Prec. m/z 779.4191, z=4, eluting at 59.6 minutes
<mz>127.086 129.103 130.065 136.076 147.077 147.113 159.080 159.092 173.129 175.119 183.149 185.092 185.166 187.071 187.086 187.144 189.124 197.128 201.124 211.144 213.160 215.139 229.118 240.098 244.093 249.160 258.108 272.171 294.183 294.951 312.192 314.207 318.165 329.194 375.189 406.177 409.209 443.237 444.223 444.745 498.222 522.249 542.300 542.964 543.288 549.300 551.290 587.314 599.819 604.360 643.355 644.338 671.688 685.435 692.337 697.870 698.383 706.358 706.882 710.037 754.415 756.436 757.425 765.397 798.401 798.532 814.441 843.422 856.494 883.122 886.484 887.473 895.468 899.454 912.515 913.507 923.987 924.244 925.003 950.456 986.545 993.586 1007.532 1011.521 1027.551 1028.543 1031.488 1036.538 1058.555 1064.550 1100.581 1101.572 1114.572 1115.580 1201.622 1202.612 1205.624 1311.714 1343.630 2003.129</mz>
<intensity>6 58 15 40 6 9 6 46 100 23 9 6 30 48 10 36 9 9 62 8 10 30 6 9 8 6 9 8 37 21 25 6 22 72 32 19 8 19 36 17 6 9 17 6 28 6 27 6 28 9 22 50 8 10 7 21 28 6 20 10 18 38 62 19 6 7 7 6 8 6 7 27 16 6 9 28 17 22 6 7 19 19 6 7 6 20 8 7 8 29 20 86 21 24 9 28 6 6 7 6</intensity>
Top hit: K[Carbamyl]YRIPADVDPLTITSSLSSDGVLTVNGPR, fair
Precursor neutral mass: 3113.647 Da
Fragment ions:
b9: 1101.57
y3: 329.19
immonium Y: 136.08
y7: 756.44
internal-PLT-18: 294.18
internal-SSLS: 375.19
b10(2+): 599.82
b7: 887.47
b9(2+): 551.29
internal-PLT: 312.19
y11 M+1: 1115.58
y1: 175.12
y6: 643.36
y11: 1114.57
b12-18(2+): 697.87
b12(2+): 706.88
y4: 443.24
b8: 986.55
b13-18(2+): 754.42
y5: 542.30
y9: 912.52
y12: 1201.62
b4: 604.36
y2: 272.17
b14(3+): 542.96
y20(2+): 1007.53
b11: 1311.71
y10: 1027.55
internal-VLT: 314.21
internal-PADVD: 498.22

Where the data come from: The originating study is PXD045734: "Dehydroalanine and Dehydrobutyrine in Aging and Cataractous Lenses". Organism(s): Homo sapiens. Sample details: material: lens fiber cells; extract: urea-insoluble fraction; lens region: inner nucleus. Proteins were cut into peptides with trypsin. Fragmentation: HCD; instrument: Q Exactive.